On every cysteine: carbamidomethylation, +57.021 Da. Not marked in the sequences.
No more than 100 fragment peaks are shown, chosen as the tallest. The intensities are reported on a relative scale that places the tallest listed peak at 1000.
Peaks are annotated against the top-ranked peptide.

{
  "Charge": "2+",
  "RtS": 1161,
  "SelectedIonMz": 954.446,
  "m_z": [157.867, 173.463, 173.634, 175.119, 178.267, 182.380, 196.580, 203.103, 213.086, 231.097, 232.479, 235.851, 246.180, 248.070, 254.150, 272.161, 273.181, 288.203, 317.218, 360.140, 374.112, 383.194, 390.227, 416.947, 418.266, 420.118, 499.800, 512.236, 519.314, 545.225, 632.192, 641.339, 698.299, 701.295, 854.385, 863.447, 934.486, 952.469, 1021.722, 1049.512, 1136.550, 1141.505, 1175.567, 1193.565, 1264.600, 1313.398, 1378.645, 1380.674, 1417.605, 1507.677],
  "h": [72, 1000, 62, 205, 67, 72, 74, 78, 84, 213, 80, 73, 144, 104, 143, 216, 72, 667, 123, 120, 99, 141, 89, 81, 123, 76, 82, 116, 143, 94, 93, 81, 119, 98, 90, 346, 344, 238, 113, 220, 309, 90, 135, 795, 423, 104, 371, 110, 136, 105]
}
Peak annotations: int(TT) = 203.103; int(TE-H2O) = 213.086; int(TE) = 231.097; y2 = 246.180; b3-H2O = 254.150; b3 = 272.161; y3 = 317.218; int(TEE) = 360.140; b4-H2O = 383.194; y4 = 418.266; b5-H2O = 512.236; y5 = 519.314; b7-NH3 = 698.299; y9 = 863.447; y10 = 934.486; y11 = 1049.512; y12 = 1136.550; y13 = 1193.565; y14 = 1264.600; y15 = 1378.645; y16 = 1507.677
Putative peptide: GLTEENAGSDAGGTETTAVK
P(correct): 99%
Chemical formula: C76H126N22O35
Calculated monoisotopic mass: 1906.8756 Da
Matched intensity: 52%
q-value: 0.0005
Precursor neutral mass: 1906.877 Da
Peptide ends: one end was not made by the enzyme

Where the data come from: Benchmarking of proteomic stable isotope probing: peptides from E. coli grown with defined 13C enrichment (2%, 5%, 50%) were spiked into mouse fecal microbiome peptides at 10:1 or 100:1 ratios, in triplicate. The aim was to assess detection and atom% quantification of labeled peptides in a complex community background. Fecal and culture pellets lysed in SDS/DTT with sonication, TCA/acetone precipitation, urea resolubilisation, iodoacetamide alkylation, FASP trypsin digestion, desalting; spike-in mixes analysed by nanoLC-MS/MS (XSelect CSH C18) on Orbitrap Fusion in DDA mode. Experimental condition: organism: mouse gut microbiome with Escherichia coli spike-in; material: feces peptides spiked with E. coli peptides; treatment: 13C-labeled E. coli peptide spike-in; dose: 2 atom% 13C. Protein digestion was performed with trypsin. The instrument was Orbitrap Fusion, and the fragmentation method was HCD.